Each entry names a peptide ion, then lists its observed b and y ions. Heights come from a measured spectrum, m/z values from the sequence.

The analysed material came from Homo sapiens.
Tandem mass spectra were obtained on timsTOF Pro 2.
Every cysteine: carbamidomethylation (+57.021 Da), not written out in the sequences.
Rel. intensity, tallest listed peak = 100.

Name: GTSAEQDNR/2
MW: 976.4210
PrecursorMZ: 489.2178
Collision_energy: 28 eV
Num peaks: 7
289.1619 90 y2
446.1881 38 b5
532.2474 57 y4
661.2900 46 y5
689.2737 34 b7
732.3271 70 y6
819.3591 100 y7

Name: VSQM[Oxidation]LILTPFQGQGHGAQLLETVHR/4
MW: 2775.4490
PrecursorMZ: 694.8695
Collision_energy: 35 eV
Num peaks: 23
315.1663 53 b3
377.7140 47 y6++
411.2463 70 y3
462.2017 45 b4
512.2939 53 y4
575.2858 57 b5
630.8440 98 y11++
641.3365 54 y5
659.3547 35 y12++
688.3698 31 b6
751.8948 62 y14++
754.4206 61 y6
801.4539 59 b7
815.9241 68 y15++
867.5047 61 y7
891.4538 66 b17++
937.9846 48 y17++
988.5085 100 y18++
995.5632 43 y8
1012.0251 43 b19++
1045.0505 52 y19++
1068.5671 21 b20++
1123.6218 43 y10

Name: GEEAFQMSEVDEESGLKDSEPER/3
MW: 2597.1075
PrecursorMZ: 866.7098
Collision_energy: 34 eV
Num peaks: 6
387.1510 89 b4
534.2195 66 b5
662.2780 75 b6
903.4054 100 y16++
968.9257 77 y17++
1032.9550 68 y18++

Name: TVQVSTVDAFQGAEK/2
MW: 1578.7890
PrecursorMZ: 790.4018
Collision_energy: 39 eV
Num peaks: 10
329.1819 100 b3
428.2504 80 b4
515.2824 96 b5
679.3409 60 y6
750.3781 58 y7
865.4050 51 y8
964.4734 74 y9
1065.5211 52 y10
1152.5531 54 y11
1251.6216 76 y12